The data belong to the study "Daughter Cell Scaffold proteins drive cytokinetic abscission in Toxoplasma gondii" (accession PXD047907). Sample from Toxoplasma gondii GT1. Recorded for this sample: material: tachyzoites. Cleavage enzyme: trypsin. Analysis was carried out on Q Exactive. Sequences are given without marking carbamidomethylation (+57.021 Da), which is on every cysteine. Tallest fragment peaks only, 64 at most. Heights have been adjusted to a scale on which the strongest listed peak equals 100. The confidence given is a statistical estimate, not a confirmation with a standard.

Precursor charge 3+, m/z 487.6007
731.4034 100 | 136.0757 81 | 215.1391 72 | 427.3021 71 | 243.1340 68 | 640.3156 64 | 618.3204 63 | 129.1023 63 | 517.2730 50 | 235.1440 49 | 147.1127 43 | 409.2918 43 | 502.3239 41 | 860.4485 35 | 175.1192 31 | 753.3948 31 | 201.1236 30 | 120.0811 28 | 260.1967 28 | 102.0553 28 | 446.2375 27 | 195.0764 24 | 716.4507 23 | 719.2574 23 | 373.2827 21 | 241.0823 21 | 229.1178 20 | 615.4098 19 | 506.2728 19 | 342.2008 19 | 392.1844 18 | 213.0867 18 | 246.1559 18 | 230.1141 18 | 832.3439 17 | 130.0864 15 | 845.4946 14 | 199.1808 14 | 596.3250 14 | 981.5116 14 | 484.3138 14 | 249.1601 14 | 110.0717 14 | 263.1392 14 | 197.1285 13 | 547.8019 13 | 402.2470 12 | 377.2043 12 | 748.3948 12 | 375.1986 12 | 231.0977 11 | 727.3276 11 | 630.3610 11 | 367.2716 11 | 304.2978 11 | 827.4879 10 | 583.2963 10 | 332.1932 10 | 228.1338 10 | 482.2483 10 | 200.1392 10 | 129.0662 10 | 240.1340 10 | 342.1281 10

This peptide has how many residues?
It has 12 residues.

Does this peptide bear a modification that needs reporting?
Nope.

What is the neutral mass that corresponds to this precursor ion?
1459.780 Da, found by subtracting 1.00728 from the m/z and multiplying the difference by 3.

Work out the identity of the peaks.
m/z 102.0553: a1
m/z 129.1023: y1-18
m/z 130.0864: y1-17
m/z 147.1127: y1
m/z 231.0977: a2
m/z 241.0823: b2-18
m/z 260.1967: y2
m/z 342.1281: b3-18
m/z 373.2827: y3
m/z 484.3138: y4-18
m/z 502.3239: y4
m/z 615.4098: y5
m/z 716.4507: y6
m/z 727.3276: b6-18
m/z 827.4879: y7-18
m/z 845.4946: y7

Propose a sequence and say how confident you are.
* EETQKETLELLK, 99%

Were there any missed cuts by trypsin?
1 missed, following K5.

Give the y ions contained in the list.
y1, y2, y3, y4, y5, y6 and y7.